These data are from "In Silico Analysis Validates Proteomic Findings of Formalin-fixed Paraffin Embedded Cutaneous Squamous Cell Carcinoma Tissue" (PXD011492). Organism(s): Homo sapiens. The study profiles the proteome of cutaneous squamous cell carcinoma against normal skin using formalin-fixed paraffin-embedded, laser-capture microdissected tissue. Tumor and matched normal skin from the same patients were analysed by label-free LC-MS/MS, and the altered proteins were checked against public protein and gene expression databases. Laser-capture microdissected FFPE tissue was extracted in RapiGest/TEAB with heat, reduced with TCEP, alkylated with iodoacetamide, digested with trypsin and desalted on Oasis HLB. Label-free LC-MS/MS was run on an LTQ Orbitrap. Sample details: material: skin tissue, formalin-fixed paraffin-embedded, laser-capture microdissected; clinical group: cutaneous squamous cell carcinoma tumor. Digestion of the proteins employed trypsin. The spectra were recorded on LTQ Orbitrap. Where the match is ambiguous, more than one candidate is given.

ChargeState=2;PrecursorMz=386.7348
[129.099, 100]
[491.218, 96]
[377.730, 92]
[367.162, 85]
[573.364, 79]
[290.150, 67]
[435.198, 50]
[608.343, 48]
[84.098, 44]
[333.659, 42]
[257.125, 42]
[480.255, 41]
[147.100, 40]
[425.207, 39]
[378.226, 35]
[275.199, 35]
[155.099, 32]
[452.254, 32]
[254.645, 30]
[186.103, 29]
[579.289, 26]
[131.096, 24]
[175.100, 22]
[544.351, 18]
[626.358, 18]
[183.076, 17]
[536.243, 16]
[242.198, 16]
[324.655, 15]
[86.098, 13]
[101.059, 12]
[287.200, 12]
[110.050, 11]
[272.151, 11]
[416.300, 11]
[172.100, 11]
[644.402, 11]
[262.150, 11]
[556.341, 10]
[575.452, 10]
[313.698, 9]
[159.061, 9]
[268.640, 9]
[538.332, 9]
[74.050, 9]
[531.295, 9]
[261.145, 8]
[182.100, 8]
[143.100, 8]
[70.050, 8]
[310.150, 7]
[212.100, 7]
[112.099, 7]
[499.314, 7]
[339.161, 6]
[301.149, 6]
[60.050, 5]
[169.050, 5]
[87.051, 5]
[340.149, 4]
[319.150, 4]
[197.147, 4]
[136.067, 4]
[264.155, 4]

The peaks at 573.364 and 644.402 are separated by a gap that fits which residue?
For a gap of 71.038, the match is alanine (A), with residue mass 71.037.

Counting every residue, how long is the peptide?
7 amino acid residues.

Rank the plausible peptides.
QAGQIKK 0.90

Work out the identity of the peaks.
573.364 [y5], 644.402 [y6 +A], 257.125 [b3 +QAG], 626.358 [b6 +QIK], 556.341 [y5-NH3], 183.076 [b2-NH3], 480.255 [b5-H2O], 608.343 [b6-H2O], 377.730 [precursor-H2O²⁺], 378.226 [precursor-NH3²⁺], 86.098 [imm L/I]

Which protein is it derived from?
Caveolae-associated protein 1 (CAVIN1, Q6NZI2), residues 131 to 137.

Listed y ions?
y5 and y6.

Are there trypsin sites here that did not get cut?
Number missed: 1, directly after K6.

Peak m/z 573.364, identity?
The ion y5 accounts for m/z 573.364: the last 5 residues (GQIKK), charge 1+.